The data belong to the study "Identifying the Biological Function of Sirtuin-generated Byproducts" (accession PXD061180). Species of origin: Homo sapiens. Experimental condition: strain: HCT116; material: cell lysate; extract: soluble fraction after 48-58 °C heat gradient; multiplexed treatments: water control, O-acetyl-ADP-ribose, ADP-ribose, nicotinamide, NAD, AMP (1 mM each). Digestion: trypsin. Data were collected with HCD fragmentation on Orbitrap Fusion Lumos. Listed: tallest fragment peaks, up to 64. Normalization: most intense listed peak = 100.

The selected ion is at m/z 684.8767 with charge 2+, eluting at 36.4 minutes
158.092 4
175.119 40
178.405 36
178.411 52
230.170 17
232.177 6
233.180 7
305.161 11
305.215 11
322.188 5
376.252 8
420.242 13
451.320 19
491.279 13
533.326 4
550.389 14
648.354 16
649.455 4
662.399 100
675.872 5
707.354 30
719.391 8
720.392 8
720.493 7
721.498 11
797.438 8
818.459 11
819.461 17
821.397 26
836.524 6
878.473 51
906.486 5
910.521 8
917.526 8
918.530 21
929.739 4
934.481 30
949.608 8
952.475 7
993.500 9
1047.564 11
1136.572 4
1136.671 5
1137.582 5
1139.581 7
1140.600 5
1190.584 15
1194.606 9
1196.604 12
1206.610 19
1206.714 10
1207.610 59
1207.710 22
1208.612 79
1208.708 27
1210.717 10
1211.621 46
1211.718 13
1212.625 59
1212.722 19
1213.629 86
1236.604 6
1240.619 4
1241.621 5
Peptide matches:
#1 [TMTpro]-ADTDGGLIFR, 99%
PTMs: a TMTpro tag on the N-terminus | Elemental formula: C54[13C]7H98N14[15N]2O19 | Calculated mass: 1367.7370 Da | Mass error: +1.4 ppm | Matched intensity: 30% | From protein: Melanotransferrin (MELTF, P08582) | Stretches of unproven order: T3-D4
Fragment assignments:
* 175.119 = y1
* 322.188 = y2
* 662.399 = y6
* 878.473 = y8
* 993.500 = y9
* 376.252 = b1
* 491.279 = b2
* 707.354 = b4
* 821.397 = b6
* 934.481 = b7
* 1047.564 = b8
* 158.092 = y1-NH3
* 305.161 = y2-NH3
* 906.486 = a7
* 675.872 = prec-H2O^2
* 305.215 = tag ion